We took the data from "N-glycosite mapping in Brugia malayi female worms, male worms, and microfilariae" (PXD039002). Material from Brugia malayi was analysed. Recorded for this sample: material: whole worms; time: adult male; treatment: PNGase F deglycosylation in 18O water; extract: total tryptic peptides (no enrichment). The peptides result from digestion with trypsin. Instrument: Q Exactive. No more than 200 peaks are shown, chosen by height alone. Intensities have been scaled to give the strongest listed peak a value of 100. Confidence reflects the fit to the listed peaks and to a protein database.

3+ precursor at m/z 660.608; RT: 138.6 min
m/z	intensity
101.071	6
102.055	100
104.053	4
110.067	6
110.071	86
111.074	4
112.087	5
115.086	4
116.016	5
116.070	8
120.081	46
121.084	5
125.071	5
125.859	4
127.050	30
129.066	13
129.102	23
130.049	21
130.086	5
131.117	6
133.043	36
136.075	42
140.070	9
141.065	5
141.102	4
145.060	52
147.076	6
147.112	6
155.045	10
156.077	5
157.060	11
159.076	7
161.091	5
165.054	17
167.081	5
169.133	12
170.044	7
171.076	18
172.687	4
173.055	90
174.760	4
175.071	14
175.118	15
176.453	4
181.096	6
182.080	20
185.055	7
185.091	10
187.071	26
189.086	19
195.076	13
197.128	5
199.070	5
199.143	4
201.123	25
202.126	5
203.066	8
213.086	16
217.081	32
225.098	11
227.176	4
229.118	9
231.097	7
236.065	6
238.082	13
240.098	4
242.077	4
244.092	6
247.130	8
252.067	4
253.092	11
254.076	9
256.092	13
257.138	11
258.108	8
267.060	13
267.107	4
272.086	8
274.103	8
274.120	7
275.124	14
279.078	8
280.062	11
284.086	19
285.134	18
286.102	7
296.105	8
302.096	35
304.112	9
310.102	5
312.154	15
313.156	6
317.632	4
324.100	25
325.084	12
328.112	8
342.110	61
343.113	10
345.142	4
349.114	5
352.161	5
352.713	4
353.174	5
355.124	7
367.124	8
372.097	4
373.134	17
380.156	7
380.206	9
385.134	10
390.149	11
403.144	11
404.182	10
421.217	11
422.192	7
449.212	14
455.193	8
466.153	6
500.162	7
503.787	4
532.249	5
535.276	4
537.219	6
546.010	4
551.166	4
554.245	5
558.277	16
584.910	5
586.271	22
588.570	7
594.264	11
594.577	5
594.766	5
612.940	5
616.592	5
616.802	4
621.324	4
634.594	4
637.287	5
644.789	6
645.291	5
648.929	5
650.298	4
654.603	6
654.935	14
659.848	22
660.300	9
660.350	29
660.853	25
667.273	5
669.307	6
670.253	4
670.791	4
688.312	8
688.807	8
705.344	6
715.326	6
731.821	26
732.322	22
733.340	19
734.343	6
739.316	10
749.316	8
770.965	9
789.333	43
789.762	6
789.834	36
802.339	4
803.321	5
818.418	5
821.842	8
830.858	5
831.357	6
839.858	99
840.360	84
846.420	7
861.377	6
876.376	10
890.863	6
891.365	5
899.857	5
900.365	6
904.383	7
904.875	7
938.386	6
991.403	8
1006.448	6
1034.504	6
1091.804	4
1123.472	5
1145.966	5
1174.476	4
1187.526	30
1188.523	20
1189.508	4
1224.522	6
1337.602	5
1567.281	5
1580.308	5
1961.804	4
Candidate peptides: {"DGETDSSTPVDHHFIC(cam)Y": "99%"}
Modified residues: carbamidomethylation on C16
Chemical formula: C84H118N22O32S
Monoisotopic mass: 1978.8003 Da
Backbone bonds with an ion: 13 of 16
Organism: Brugia malayi
Observed mass: 1978.802 Da
Peptide ends: one end was not made by the enzyme
Fragment assignments: imm(E) 102.055 | imm(H) 110.071 | imm(H) isotope 111.074 | imm(F) 120.081 | imm(F) isotope 121.084 | imm(C(cam)) 133.043 | imm(Y) 136.075 | a2 145.060 | internal-SS-28 147.076 | b2-18 155.045 | internal-SS-18 157.060 | internal-GE-28 159.076 | internal-ST-28 161.091 | internal-PV-28 169.133 | internal-ST-18 171.076 | b2 173.055 | internal-SS 175.071 | y1 182.080 | internal-DS-18 185.055 | internal-GE 187.071 | internal-ST 189.086 | internal-PV 197.128 | internal-TD-18 199.070 | internal-DS 203.066 | internal-ET-18 213.086 | internal-TD 217.081 | internal-DH-28 225.098 | internal-ET 231.097 | internal-HH-28 247.130 | internal-DH 253.092 | internal-HF-28 257.138 | a3 274.103 | internal-IC(cam) 274.120 | internal-HH 275.124 | b3-18 284.086 | internal-HF 285.134 | internal-TDS-18 286.102 | b3 302.096 | internal-TDS 304.112 | internal-PVD 312.154 | internal-PVD isotope 313.156 | y2-18 324.100 | y2 342.110 | y2 isotope 343.113 | internal-VDH 352.161 | b4-18 385.134 | internal-DHH 390.149 | b4 403.144 | internal-HHF 422.192 | internal-PVDH 449.212 | y3 455.193 | b5-18 500.162 | internal-HHFI 535.276 | internal-DHHF 537.219 | internal-PVDHH 586.271 | y9^2+ 594.264 | y9^2+ isotope 594.766 | y10^2+ 644.789 | y10^2+ isotope 645.291 | prec-18^3+ 654.603 | prec-17^3+ 654.935 | y11^2+ 688.312 | y12^2+ 731.821 | y12^2+ isotope 732.322 | internal-PVDHHF 733.340 | internal-PVDHHF isotope 734.343 | y5 739.316 | y13^2+ 789.333 | y13^2+ isotope 789.834 | y14-18^2+ 830.858 | y14-18^2+ isotope 831.357 | y14^2+ 839.858 | y14^2+ isotope 840.360 | y6 876.376 | b16-18^2+ 890.863 | b16-18^2+ isotope 891.365 | b16^2+ 899.857 | b16^2+ isotope 900.365 | y15^2+ 904.383 | y7 991.403 | y9 1187.526 | y9 isotope 1188.523